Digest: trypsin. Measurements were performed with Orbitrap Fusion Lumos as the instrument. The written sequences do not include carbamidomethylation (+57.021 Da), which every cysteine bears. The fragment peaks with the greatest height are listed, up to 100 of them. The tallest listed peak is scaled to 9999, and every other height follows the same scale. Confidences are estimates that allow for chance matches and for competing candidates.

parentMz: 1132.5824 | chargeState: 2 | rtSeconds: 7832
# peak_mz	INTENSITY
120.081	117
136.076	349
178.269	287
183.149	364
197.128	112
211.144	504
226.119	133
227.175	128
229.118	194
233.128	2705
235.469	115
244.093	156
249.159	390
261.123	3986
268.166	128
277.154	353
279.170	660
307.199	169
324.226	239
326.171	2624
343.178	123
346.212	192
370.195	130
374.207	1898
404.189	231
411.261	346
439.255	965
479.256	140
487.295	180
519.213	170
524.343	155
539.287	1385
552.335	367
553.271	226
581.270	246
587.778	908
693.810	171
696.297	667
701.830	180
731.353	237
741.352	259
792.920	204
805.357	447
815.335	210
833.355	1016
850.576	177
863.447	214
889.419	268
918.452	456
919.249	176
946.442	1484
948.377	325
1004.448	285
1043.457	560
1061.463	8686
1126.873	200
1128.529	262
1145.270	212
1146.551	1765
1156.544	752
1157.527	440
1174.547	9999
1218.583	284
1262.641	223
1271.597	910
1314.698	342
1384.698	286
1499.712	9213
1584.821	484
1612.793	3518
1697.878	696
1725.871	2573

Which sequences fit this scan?
LSNEHDHLDIPIDLLPYLF
Probability correct: 99%

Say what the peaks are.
{"279.170": "y(2)", "539.287": "y(4)", "581.270": "b(5)", "696.297": "b(6)", "833.355": "b(7)", "946.442": "b(8)", "1061.463": "b(9)", "1174.547": "b(10)", "587.778": "b(10) 2+", "1271.597": "b(11)", "1384.698": "b(12)", "1499.712": "b(13)", "1612.793": "b(14)", "1725.871": "b(15)", "863.447": "b(15) 2+", "815.335": "b(7)-H2O", "1043.457": "b(9)-H2O", "1156.544": "b(10)-H2O", "1157.527": "b(10)-NH3", "741.352": "b(13)-H2O 2+", "553.271": "a(5)", "805.357": "a(7)", "1146.551": "a(10)", "1697.878": "a(15)", "183.149": "IP-CO internal", "211.144": "IP internal", "227.175": "LL internal", "229.118": "LD internal", "233.128": "PY-CO internal", "244.093": "NE internal", "249.159": "YL-CO internal", "261.123": "PY internal", "277.154": "YL internal", "324.226": "IPI internal", "326.171": "DIP internal", "374.207": "LPY internal", "439.255": "LDIP internal", "487.295": "LLPY internal", "120.081": "imm. F", "136.076": "imm. Y"}

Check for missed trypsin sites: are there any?
No site was missed.

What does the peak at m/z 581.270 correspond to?
m/z 581.270 is b(5): the first 5 residues (LSNEH), charge 1+.

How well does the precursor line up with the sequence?
The calculated m/z equals 1132.5835; accordingly, the error equals -1.0 ppm.

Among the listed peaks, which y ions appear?
y2 and y4.